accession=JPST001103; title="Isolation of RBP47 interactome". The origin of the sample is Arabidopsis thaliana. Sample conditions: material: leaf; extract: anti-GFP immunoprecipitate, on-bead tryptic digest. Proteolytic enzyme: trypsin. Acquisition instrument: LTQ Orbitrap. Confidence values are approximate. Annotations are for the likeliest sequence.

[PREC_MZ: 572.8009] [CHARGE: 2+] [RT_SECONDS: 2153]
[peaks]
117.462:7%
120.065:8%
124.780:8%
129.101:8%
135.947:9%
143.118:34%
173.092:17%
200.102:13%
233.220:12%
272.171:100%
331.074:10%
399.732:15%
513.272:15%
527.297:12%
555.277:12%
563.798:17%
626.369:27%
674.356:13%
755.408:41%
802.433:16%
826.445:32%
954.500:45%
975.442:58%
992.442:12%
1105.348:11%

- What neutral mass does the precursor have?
  It is 1143.587 Da, since (m/z − 1.00728) × 2 gives that value.

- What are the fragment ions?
  120.065: y1 +T, 527.297: b4, 626.369: b5 +V, 755.408: b6 +E, 826.445: b7 +A, 954.500: b8 +Q, 513.272: b9^2+ +A, 173.092: y2-H2O, 563.798: p-H2O^2+

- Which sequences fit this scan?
  LRQEVEAQAT
Estimated confidence: high, 99%

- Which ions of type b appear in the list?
  b4, b5, b6, b7, b8 and b9.

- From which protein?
  SH3 domain-containing protein 1 (SH3P1, Q9C865), residues 158 to 167 (other genes whose proteins hold it: 3).

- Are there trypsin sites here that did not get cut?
  After R2; 1 in total.